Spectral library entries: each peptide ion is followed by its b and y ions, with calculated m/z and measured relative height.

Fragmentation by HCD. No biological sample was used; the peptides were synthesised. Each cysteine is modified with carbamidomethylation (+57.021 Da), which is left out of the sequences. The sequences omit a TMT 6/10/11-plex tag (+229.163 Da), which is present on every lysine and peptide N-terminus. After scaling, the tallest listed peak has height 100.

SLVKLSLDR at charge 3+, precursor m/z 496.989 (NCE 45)
960.604|3 y6
657.924|7 b8^2
603.346|12 y5
586.882|2 y8^2
543.868|14 b6^2
529.355|21 b3
500.352|12 b5^2
490.262|12 y4
480.806|3 y6^2
443.810|43 b4^2
430.286|35 b2
403.230|3 y3
317.202|27 b1
290.146|7 y2
175.119|100 y1

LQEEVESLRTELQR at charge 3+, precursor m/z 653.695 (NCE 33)
1044.541|12 b7
957.509|42 b6
892.983|100 b13^2
828.954|51 b12^2
828.466|39 b5
808.916|44 y13^2
772.412|79 b11^2
744.886|15 y12^2
729.398|96 b4
707.891|7 b10^2
680.365|31 y11^2
657.367|24 b9^2
646.352|40 y5
615.844|82 y10^2
600.355|42 b3
545.304|11 y4
501.788|96 y8^2
471.313|21 b2
458.272|4 y7^2
416.262|35 y3
343.254|28 b1
303.178|3 y2
175.119|71 y1

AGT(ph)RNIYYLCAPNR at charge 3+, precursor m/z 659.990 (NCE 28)
1283.620|20 y10
1169.577|12 y9
1056.493|61 y8
902.426|17 b13^2
893.430|70 y7
796.878|20 b11^2
761.360|23 b10^2
730.366|63 y6
720.364|72 y11^2
681.344|34 b9^2
624.802|55 b8^2
617.282|100 y5
543.271|59 b7^2
461.739|68 b6^2
457.252|29 y4
447.219|9 y7^2
405.197|25 b5^2
386.215|35 y3
348.176|21 b4^2
309.145|7 y5^2
301.207|9 b1
229.130|6 y4^2
175.119|63 y1

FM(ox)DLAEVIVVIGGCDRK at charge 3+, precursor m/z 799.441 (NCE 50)
1232.698|23 y9
1133.630|21 y8
1051.533|13 b7
1034.561|24 y7
952.465|52 b6
921.477|23 y6
823.422|31 b5
752.385|23 b4
639.301|55 b3
532.377|45 y2
524.274|6 b2
377.239|52 b1
376.276|100 y1
266.692|18 y2^2

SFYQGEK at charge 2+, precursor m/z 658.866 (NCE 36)
1000.530|54 y6
941.457|50 b6
853.462|67 y5
812.414|20 b5
755.393|74 b4
690.398|58 y4
627.334|68 b3
562.340|100 y3
505.318|14 y2
464.271|72 b2
376.276|94 y1
317.202|79 b1

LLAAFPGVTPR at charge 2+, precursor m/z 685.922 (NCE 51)
1028.589|2 y10
915.505|2 y9
899.555|3 b7
844.468|2 y8
773.430|2 y7
745.481|17 b5
626.362|9 y6
598.413|68 b4
529.309|3 y5
527.375|96 b3
456.338|74 b2
373.219|12 y3
343.254|100 b1
272.172|35 y2
175.119|39 y1

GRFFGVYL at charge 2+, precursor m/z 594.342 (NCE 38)
1056.583|7 b7
893.519|46 b6
794.451|33 b5
745.392|3 y6
590.361|3 b3
528.795|72 b7^2
447.263|72 b6^2
443.293|10 b2
397.729|66 b5^2
369.218|7 b4^2
295.165|100 y2
287.192|3 b1
132.102|24 y1

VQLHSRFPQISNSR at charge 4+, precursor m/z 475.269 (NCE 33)
948.490|2 y8
801.421|4 y7
785.416|2 y13^2
721.387|6 y12^2
718.422|3 b10^2
704.369|6 y6
664.845|50 y11^2
661.880|57 b9^2
597.851|8 b8^2
596.315|100 y10^2
576.310|38 y5
575.320|3 b13^3
570.381|38 b3
552.799|7 y9^2
549.325|14 b7^2
508.295|3 b11^3
481.260|1 y12^3
479.284|4 b10^3
474.749|6 y8^2
463.226|94 y4
457.297|68 b2
443.565|21 y11^3
441.589|59 b9^3
401.214|4 y7^2
398.903|10 b8^3
397.740|2 b5^2
376.194|19 y3
366.552|12 b7^3
354.224|12 b4^2
329.239|20 b1
317.529|9 b6^3
288.659|2 y5^2
262.151|5 y2
232.117|2 y4^2
175.119|10 y1

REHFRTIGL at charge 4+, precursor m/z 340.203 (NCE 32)
652.373|3 b3
585.341|18 b7^2
528.799|14 b6^2
515.314|4 b2
478.275|7 b5^2
409.570|58 b8^3
390.563|32 b7^3
386.271|1 b1
352.868|86 b6^3
326.690|21 b3^2
319.186|100 b5^3
258.161|14 b2^2
218.129|4 b3^3
193.639|10 b1^2
189.123|14 y2
132.102|38 y1